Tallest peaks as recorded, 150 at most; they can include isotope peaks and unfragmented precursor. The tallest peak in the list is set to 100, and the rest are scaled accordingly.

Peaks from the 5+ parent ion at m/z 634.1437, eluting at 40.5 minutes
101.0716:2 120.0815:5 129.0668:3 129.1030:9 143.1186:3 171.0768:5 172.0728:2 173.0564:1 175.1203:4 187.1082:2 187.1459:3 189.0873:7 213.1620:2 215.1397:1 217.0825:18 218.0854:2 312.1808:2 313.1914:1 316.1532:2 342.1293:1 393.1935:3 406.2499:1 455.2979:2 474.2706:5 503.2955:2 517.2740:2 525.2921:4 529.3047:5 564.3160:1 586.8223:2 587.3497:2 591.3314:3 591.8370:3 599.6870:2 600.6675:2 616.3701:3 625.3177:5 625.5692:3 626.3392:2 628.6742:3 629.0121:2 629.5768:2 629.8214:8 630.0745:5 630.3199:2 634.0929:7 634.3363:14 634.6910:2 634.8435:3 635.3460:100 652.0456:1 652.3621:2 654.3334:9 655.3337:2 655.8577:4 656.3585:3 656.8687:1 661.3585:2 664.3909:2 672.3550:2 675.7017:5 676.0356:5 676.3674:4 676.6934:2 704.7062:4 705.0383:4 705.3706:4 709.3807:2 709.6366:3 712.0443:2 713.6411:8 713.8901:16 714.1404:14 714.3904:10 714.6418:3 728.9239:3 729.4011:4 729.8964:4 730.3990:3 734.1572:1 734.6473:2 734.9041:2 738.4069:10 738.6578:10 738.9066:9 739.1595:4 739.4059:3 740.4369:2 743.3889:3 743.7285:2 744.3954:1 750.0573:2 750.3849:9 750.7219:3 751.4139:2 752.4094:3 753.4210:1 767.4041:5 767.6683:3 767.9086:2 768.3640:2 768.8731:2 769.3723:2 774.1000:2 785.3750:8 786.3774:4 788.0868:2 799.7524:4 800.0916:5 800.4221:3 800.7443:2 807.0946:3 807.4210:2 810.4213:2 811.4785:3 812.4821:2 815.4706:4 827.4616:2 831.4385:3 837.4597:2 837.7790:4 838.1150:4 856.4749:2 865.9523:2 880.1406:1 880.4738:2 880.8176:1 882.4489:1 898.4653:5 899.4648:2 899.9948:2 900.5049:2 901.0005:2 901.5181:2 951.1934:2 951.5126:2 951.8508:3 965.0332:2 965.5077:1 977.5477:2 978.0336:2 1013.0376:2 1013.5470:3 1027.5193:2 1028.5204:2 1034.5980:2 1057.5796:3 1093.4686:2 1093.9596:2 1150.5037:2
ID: TDVGGVKIGLDSPEAVRKGFIEIMENVHR
Conf.: very high
Other contenders: none in contention
Molecular formula: C138H228N40O43S
Bond coverage: 16 of 28
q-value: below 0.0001
Fragment matches: 120.0815 -> immonium F | 175.1203 -> y1 | 189.0873 -> a2 | 217.0825 -> b2 | 218.0854 -> b2+i | 312.1808 -> y2 | 313.1914 -> internal VGGV | 316.1532 -> b3 | 393.1935 -> y6^2 | 525.2921 -> y4 | 654.3334 -> y5 | 655.3337 -> y5+i | 675.7017 -> y17^3 | 676.0356 -> y17^3+i | 676.3674 -> y17^3+2i | 704.7062 -> y18^3 | 705.0383 -> y18^3+i | 705.3706 -> y18^3+2i | 768.3640 -> y6-NH3 | 785.3750 -> y6 | 786.3774 -> y6+i | 799.7524 -> y21^3 | 800.0916 -> y21^3+i | 800.4221 -> y21^3+2i | 810.4213 -> b9-NH3 | 827.4616 -> b9 | 837.4597 -> y22^3 | 880.1406 -> y23^3 | 880.4738 -> y23^3+i | 898.4653 -> y7 | 899.4648 -> y7+i | 899.9948 -> y15^2 | 951.1934 -> y26^3 | 1013.0376 -> y17^2 | 1013.5470 -> y17^2+i | 1027.5193 -> y8 | 1028.5204 -> y8+i

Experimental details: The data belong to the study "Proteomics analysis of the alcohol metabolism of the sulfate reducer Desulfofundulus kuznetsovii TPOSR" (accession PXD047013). This one is from Desulfofundulus sp. TPOSR. Sample conditions: strain: TPOSR (DSM 110707); genome: GCF_011393055.1; material: cells; treatment: lactate (20 mM) as electron donor; time: mid-exponential phase. Proteolysis was carried out with trypsin. The measurements used Orbitrap Exploris 480 as the mass spectrometer and HCD for fragmentation.